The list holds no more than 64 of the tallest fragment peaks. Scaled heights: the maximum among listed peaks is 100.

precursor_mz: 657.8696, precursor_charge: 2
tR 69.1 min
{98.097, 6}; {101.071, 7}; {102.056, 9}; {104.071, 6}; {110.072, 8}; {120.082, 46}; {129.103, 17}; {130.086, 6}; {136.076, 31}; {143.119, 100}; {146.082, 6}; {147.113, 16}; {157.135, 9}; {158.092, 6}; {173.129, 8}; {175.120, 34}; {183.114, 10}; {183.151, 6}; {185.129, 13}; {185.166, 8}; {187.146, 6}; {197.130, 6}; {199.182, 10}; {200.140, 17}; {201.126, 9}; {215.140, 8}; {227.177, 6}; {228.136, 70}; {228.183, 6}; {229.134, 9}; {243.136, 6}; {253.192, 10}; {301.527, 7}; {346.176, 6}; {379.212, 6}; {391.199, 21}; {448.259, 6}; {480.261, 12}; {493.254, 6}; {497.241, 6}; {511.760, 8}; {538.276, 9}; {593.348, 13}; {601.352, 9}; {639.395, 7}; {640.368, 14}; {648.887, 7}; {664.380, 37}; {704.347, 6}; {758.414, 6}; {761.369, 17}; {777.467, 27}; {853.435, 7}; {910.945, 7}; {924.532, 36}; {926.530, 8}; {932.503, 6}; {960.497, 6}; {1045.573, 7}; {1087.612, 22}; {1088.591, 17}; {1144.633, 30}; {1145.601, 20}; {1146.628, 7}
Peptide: [Carbamidomethyl]-LGYFLALTGFR, probability 0.85; or none of these, probability 0.15
Modified residues: carbamidomethylation on the N-terminus | Elemental formula: C64H95N15O15 | Calculated mass: 1313.7132 Da | Mass error: +8.7 ppm | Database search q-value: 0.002 | Protein: 3-hydroxyisobutyryl-CoA hydrolase, mitochondrial (HIBCH, Q6NVY1) | Residues: 191-201 | Order not shown by the fragments: G9-F10
Peaks accounted for: 143.119 = a1+; 228.136 = b2+; 120.082 = imm(F); 664.380 = y6+; 924.532 = y8+; 175.120 = y1+; 136.076 = imm(Y); 1144.633 = y10+; 777.467 = y7+; 1087.612 = y9+; 391.199 = b3+; 200.140 = a2+; 185.129 = int LA; 593.348 = y5+; 480.261 = y4+; 157.135 = int LA-CO; 538.276 = b4+; 215.140 = int LT; 197.130 = int LT-H2O; 187.146 = int LT-CO; 158.092 = y1-NH3+; 379.212 = y3+

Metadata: Sample organism: Homo sapiens. Conditions of this sample: material: kidney biopsy, formalin-fixed paraffin-embedded; clinical group: focal segmental glomerulosclerosis (children). Cleavage enzyme: trypsin. Spectra were recorded on Q Exactive HF using HCD fragmentation.